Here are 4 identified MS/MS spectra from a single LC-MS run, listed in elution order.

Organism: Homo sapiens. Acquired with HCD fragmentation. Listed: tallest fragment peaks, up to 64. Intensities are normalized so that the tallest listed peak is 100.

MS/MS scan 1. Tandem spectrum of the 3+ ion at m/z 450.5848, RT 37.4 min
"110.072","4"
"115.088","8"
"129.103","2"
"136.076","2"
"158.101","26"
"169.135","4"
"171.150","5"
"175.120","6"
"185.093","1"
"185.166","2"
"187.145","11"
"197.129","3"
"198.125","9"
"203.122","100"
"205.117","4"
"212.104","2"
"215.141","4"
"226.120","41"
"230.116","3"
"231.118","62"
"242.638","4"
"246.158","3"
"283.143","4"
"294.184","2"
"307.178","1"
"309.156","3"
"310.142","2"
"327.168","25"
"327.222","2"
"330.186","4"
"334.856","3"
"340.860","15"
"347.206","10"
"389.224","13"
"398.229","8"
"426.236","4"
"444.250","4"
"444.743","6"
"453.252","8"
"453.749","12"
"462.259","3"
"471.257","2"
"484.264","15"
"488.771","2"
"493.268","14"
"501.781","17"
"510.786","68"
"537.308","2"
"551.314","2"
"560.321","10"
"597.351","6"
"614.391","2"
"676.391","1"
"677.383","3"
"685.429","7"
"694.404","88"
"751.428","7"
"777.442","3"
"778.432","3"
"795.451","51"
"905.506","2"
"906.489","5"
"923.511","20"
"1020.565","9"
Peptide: MVVPQTPLHTAR - firm, 99%
Modified residues: none | Calculated monoisotopic mass: 1348.7285 Da
Fragment assignments: 175.120 (y1 +R), 246.158 (y2 +A), 347.206 (y3 +T), 484.264 (y4 +H), 242.638 (y4^2), 597.351 (y5 +L), 694.404 (y6 +P), 795.451 (y7 +T), 398.229 (y7^2), 923.511 (y8 +Q), 462.259 (y8^2), 1020.565 (y9 +P), 510.786 (y9^2), 340.860 (y9^3), 560.321 (y10^2 +V), 231.118 (b2 +MV), 330.186 (b3 +V), 676.391 (y6-H2O), 677.383 (y6-NH3), 777.442 (y7-H2O), 778.432 (y7-NH3), 389.224 (y7-H2O^2), 905.506 (y8-H2O), 906.489 (y8-NH3), 453.252 (y8-H2O^2), 453.749 (y8-NH3^2), 501.781 (y9-H2O^2), 551.314 (y10-H2O^2), 493.268 (b9-H2O^2), 203.122 (a2), 169.135 (VP-CO internal), 197.129 (VP internal), 198.125 (PQ-CO internal), 212.104 (QT-H2O internal), 226.120 (PQ internal), 230.116 (QT internal), 309.156 (PQT-H2O internal), 327.168 (PQT internal), 426.236 (VPQT internal), 537.308 (PQTPL internal), 110.072 (imm. H)

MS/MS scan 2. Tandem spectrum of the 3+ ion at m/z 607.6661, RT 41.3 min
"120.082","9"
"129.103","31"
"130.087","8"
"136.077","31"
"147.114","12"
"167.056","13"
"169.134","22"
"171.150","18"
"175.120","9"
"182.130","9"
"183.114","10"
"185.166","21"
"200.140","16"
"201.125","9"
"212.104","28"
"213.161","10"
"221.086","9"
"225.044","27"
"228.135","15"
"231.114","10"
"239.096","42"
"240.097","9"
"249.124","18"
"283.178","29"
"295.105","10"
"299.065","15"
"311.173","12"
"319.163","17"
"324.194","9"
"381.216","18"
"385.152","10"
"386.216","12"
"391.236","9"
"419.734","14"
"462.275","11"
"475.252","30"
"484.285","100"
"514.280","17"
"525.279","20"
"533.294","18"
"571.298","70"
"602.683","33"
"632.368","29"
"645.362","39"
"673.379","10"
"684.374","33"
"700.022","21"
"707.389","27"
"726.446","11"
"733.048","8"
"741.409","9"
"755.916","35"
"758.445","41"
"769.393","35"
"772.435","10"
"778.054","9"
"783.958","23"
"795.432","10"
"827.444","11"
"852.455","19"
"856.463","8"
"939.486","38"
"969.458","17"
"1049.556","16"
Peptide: GGPVPPPVAPGGPGLGGAPGGR - firm, 99%
Modified residues: none | Calculated monoisotopic mass: 1819.9693 Da
Fragment assignments: 175.120 (y1 +R), 386.216 (y4 +PGG), 514.280 (y6 +GA), 571.298 (y7 +G), 684.374 (y8 +L), 741.409 (y9 +G), 419.734 (y10^2 +P), 1049.556 (y13 +PGG), 525.279 (y13^2), 707.389 (y17^2), 755.916 (y18^2 +P), 212.104 (b3 +GGP), 311.173 (b4 +V), 772.435 (b9), 249.124 (y6-NH3^2), 283.178 (a4), 228.135 (GLG internal), 391.236 (PVPP internal), 462.275 (PPPVA internal)

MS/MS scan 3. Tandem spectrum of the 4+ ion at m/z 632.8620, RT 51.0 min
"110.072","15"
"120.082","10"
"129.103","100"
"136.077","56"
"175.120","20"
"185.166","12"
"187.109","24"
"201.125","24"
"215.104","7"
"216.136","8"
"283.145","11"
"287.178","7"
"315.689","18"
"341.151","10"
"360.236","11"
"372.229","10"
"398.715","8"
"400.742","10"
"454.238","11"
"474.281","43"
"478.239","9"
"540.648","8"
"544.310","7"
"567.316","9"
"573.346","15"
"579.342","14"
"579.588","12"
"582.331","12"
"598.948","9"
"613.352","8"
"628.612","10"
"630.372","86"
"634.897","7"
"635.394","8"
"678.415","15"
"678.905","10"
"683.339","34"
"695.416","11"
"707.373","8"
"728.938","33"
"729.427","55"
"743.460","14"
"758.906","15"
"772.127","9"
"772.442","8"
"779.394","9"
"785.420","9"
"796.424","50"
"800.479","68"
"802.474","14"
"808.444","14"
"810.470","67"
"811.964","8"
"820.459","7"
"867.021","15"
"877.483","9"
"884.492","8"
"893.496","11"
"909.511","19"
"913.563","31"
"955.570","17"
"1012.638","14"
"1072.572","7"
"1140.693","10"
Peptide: DVKPENLLYTSKRPNAILKLTD - good, 90%
Modified residues: none | Calculated monoisotopic mass: 2527.4010 Da
Fragment assignments: 1140.693 (y10), 634.897 (y11^2 +K), 678.415 (y12^2 +S), 728.938 (y13^2 +T), 810.470 (y14^2 +Y), 540.648 (y14^3), 867.021 (y15^2 +L), 729.427 (y19^3), 772.127 (y20^3 +K), 579.342 (y20^4), 215.104 (b2 +DV), 683.339 (b6), 796.424 (b7 +L), 398.715 (b7^2), 909.511 (b8 +L), 1072.572 (b9 +Y), 779.394 (b7-NH3), 187.109 (a2), 628.612 (precursor-NH3^4), 283.145 (PNA internal), 341.151 (PEN internal), 567.316 (PENLL internal), 136.077 (imm. Y), 579.588 (y20^4 M+1), 635.394 (y11^2 M+1)

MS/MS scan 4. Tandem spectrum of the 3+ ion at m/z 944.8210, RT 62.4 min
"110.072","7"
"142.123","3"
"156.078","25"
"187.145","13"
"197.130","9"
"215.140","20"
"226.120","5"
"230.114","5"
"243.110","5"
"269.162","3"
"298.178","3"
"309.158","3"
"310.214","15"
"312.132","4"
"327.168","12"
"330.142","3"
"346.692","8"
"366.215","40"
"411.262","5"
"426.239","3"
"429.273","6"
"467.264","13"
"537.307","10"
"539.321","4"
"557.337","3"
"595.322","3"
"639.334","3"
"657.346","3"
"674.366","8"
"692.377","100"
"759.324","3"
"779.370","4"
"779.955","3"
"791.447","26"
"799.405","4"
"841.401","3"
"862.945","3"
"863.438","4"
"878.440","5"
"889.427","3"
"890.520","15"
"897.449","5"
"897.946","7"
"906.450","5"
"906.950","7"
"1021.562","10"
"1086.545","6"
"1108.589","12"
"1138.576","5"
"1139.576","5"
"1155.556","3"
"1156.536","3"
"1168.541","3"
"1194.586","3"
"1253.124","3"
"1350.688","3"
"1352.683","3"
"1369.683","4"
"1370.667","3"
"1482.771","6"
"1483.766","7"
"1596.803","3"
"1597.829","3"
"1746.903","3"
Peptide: LTITQFMNHPWINQSMVVPQTPLH - firm, 99%
Modified residues: none | Calculated monoisotopic mass: 2831.4251 Da
Fragment assignments: 156.078 (y1 +H), 269.162 (y2 +L), 366.215 (y3 +P), 467.264 (y4 +T), 595.322 (y5 +Q), 692.377 (y6 +P), 346.692 (y6^2), 791.447 (y7 +V), 890.520 (y8 +V), 1021.562 (y9 +M), 1108.589 (y10 +S), 1350.688 (y12 +NQ), 1746.903 (y15 +PWI), 1138.576 (y19^2), 1253.124 (y21^2 +TQ), 215.140 (b2 +LT), 429.273 (b4 +IT), 557.337 (b5 +Q), 1086.545 (b9), 1369.683 (b11 +PW), 1482.771 (b12 +I), 1596.803 (b13 +N), 862.945 (b14^2 +Q), 906.450 (b15^2 +S), 674.366 (y6-H2O), 197.130 (b2-H2O), 310.214 (b3-H2O), 411.262 (b4-H2O), 539.321 (b5-H2O), 897.449 (b15-H2O^2), 897.946 (b15-NH3^2), 187.145 (a2), 226.120 (PQ internal), 230.114 (TQ internal), 243.110 (NQ internal), 309.158 (PQT-H2O internal), 312.132 (NQS-H2O internal), 327.168 (PQT internal), 330.142 (NQS internal), 426.239 (VPQT internal), 537.307 (PQTPL internal), 110.072 (imm. H), 906.950 (b15^2 M+1), 1483.766 (b12 M+1)